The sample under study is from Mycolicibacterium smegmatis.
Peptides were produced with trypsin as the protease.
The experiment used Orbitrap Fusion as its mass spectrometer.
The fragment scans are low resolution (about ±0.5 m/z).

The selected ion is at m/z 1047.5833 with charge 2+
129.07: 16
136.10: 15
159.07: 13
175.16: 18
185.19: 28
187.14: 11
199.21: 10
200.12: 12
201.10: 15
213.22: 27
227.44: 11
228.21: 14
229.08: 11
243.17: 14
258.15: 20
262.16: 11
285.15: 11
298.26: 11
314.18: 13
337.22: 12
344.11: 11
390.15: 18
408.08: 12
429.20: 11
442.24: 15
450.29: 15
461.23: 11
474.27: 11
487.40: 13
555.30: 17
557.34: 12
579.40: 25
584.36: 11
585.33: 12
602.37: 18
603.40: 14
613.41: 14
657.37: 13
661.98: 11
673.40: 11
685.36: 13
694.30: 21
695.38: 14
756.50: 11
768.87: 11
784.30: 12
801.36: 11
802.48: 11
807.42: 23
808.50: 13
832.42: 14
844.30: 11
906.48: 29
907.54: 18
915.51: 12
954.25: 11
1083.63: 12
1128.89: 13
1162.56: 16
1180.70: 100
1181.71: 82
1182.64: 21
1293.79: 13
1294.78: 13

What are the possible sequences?
LVFNQAGALPPAALEDLVQK - 99%

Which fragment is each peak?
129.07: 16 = y1-H2O
136.10: 15 = ?
159.07: 13 = ?
175.16: 18 = ?
185.19: 28 = a2
187.14: 11 = ?
199.21: 10 = ?
200.12: 12 = ?
201.10: 15 = ?
213.22: 27 = b2
227.44: 11 = ?
228.21: 14 = ?
229.08: 11 = ?
243.17: 14 = ?
258.15: 20 = y2-NH3
262.16: 11 = ?
285.15: 11 = ?
298.26: 11 = ?
314.18: 13 = ?
337.22: 12 = ?
344.11: 11 = ?
390.15: 18 = ?
408.08: 12 = ?
429.20: 11 = ?
442.24: 15 = ?
450.29: 15 = ?
461.23: 11 = ?
474.27: 11 = b4
487.40: 13 = y4
555.30: 17 = ?
557.34: 12 = ?
579.40: 25 = ?
584.36: 11 = b5-H2O or y5-H2O
585.33: 12 = b5-NH3 or y5-NH3
602.37: 18 = b5 or y5
603.40: 14 = ?
613.41: 14 = ?
657.37: 13 = ?
661.98: 11 = ?
673.40: 11 = b6
685.36: 13 = ?
694.30: 21 = ?
695.38: 14 = ?
756.50: 11 = ?
768.87: 11 = ?
784.30: 12 = b8-NH3
801.36: 11 = b8
802.48: 11 = ?
807.42: 23 = ?
808.50: 13 = ?
832.42: 14 = ?
844.30: 11 = y7
906.48: 29 = ?
907.54: 18 = ?
915.51: 12 = y8
954.25: 11 = ?
1083.63: 12 = y10
1128.89: 13 = ?
1162.56: 16 = ?
1180.70: 100 = y11
1181.71: 82 = y11 isotope
1182.64: 21 = ?
1293.79: 13 = y12
1294.78: 13 = y12 isotope